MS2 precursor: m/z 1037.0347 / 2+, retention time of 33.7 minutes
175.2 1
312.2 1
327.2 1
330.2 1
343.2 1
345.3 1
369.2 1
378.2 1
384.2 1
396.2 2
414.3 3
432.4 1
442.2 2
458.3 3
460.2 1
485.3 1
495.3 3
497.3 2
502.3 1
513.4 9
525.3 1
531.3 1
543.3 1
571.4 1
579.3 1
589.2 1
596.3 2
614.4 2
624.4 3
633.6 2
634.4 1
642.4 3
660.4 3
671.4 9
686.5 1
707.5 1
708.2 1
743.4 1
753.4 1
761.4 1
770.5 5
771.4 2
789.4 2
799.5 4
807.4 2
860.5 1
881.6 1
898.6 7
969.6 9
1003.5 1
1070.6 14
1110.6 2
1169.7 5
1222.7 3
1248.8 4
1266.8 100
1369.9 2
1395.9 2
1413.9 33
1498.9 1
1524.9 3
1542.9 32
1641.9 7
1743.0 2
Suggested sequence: ADGSTVEFPVTAQVGTPAAVR [99%]
Modifications: none
Elemental formula: C90H145N25O31
Calculated mass: 2072.0538 Da
Mass error: +0.5 ppm
Intensity explained: 80%
Cleavages seen: 14 of 20
Stretches of unproven order: A1-T5, P17-A18, A19-V20
Peak annotations: 175.2 = y1; 345.3 = y3; 414.3 = b5-H2O; 495.3 = y5-H2O; 513.4 = y5; 614.4 = y6; 642.4 = b7-H2O; 660.4 = b7; 671.4 = y7; 770.5 = y8; 771.4 = y8 isotope; 789.4 = b8-H2O; 898.6 = y9; 969.6 = y10; 1003.5 = b10; 1070.6 = y11; 1169.7 = y12; 1248.8 = y13-H2O; 1266.8 = y13; 1413.9 = y14; 1524.9 = y15-H2O; 1542.9 = y15; 1641.9 = y16

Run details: Recorded for this sample: run type: fraction series; organism: Candidatus Nanohaloarchaeum antarcticus with Halorubrum lacusprofundi (enrichment co-culture); material: cells (whole cell protein extract); extract: SDS-PAGE gel slice, in-gel trypsin digest; fraction: gel slice 95-175 kDa. Digestion protease: trypsin. Spectra were acquired on Orbitrap Fusion Lumos. Low-resolution MS/MS; allow 0.5 m/z on fragment masses.